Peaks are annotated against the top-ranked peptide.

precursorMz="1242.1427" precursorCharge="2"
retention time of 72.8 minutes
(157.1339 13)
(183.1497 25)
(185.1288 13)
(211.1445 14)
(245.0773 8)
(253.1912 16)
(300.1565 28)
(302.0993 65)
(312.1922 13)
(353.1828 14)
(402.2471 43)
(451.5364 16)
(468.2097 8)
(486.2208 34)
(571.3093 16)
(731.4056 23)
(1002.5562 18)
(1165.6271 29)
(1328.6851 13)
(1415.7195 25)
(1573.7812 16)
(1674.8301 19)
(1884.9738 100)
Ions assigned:
157.1339	a2+
183.1497	int IP-CO
185.1288	b2+
211.1445	int IP
245.0773	int DE
300.1565	b3+
302.0993	int DEG
312.1922	int PIT
402.2471	y3+
468.2097	b5-H2O+
486.2208	b5+
731.4056	y6+
1002.5562	y9+
1165.6271	y10+
1328.6851	y11+
1415.7195	y12+
1573.7812	y14+
1674.8301	y15+
1884.9738	y17+
Possible peptides:
1. ALDEGIPITSASYYATVTLDQVR (confidence 99%)
Mods: none
Share of listed intensity explained: 89%
Backbone bonds with an ion: 12 of 22
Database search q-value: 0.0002
Precursor neutral mass: 2482.271 Da

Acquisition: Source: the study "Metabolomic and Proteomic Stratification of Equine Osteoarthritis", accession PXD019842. Biological source: Equus caballus. Sample details: material: synovial fluid; extract: ProteoMiner depleted. Proteins were cut into peptides with trypsin. The mass spectrometer used for acquisition was Q Exactive.